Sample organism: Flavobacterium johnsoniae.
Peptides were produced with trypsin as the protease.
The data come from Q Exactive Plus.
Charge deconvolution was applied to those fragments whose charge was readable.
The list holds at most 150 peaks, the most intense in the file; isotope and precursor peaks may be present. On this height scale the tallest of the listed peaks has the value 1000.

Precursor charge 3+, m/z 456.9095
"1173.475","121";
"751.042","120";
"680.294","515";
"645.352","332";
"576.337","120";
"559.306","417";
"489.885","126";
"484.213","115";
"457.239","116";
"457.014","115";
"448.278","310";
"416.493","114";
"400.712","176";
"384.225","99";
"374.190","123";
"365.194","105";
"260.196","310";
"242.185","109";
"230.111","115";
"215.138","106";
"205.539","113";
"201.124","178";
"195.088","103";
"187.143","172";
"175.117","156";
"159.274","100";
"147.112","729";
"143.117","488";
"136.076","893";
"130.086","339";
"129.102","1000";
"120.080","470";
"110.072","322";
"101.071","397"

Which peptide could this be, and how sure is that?
#1 NLHGEELQSTLK - 99%

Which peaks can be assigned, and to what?
147.11 y1+, 260.20 y2+, 448.28 y4+, 576.34 y5+, 365.19 b3+, 680.29 b6+, 129.10 y1-H2O+, 130.09 y1-NH3+, 242.19 y2-H2O+, 559.31 y5-NH3+, 101.07 imm(Q), 110.07 imm(H)